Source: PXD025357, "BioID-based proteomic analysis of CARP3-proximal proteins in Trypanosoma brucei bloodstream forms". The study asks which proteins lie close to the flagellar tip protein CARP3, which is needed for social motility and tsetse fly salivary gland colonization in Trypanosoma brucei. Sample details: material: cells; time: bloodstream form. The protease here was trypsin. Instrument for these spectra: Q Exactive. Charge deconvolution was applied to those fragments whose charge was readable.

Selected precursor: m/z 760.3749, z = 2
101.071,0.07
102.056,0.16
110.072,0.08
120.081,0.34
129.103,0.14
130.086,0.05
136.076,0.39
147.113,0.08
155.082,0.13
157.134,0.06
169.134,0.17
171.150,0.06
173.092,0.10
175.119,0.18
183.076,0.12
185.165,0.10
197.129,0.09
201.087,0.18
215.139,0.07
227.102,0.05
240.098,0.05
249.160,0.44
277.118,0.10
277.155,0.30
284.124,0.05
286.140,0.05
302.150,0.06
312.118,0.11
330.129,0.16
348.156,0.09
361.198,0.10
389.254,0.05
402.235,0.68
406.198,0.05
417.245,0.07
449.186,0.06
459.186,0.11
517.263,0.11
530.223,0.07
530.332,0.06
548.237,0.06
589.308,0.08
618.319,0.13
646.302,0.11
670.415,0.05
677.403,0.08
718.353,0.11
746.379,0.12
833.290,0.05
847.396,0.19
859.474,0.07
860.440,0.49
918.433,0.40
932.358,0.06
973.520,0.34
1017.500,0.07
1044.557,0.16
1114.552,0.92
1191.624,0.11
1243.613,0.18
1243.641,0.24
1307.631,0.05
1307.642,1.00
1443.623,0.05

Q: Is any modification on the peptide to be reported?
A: No, there is none to report.

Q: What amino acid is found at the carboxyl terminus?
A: Arginine, R.

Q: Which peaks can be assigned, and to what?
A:
175.12  y1 +R
361.20  y2 +W
589.31  y4 +VE
718.35  y5 +E
847.40  y6 +E
918.43  y7 +A
1017.50  y8 +V
1114.55  y9 +P
277.16  b2 +LY
406.20  b3 +E
249.16  a2
312.12  internal-AEE-H2O
330.13  internal-AEE
102.06  imm(E)
136.08  imm(Y)

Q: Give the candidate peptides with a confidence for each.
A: LYEPVAEEVEWR
Confidence in the match: 99%

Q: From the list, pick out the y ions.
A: y1, y2, y4, y5, y6, y7, y8 and y9.

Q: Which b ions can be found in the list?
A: b2 and b3.